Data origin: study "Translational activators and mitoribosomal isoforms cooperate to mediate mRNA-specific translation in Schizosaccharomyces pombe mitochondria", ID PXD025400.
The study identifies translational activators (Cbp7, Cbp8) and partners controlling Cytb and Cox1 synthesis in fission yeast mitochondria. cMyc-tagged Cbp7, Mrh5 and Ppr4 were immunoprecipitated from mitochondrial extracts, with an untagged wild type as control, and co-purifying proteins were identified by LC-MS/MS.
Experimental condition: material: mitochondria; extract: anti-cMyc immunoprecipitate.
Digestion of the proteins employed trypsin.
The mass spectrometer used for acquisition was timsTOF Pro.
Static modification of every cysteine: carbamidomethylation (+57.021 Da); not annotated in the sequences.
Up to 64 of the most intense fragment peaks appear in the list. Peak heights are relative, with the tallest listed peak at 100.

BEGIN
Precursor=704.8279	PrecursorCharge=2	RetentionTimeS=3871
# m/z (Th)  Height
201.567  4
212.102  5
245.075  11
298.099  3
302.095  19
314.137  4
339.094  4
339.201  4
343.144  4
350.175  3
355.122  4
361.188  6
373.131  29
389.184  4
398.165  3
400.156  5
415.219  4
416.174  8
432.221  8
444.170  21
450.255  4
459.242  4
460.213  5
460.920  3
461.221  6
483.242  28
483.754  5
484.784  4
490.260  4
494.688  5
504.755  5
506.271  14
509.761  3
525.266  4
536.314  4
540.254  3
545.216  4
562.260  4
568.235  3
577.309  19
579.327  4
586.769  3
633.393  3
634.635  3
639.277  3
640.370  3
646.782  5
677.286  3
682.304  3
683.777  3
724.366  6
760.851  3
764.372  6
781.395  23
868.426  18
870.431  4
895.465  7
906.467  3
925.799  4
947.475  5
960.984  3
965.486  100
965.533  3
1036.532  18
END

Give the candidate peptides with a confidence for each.
DEGAAPSGFAPSFR 99%

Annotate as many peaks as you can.
506.271: y4, 577.309: y5, 724.366: y6, 781.395: y7, 868.426: y8, 965.486: y9, 483.242: y9 2+, 1036.532: y10, 245.075: b2, 302.095: b3, 373.131: b4, 444.170: b5, 764.372: y7-NH3, 947.475: y9-H2O, 509.761: y10-H2O 2+, 355.122: b4-H2O, 416.174: a5, 460.213: internal PSGFA

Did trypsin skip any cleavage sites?
Missed cleavages: none.

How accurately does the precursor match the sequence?
The m/z calculates to 704.8282, so the error is -0.5 ppm.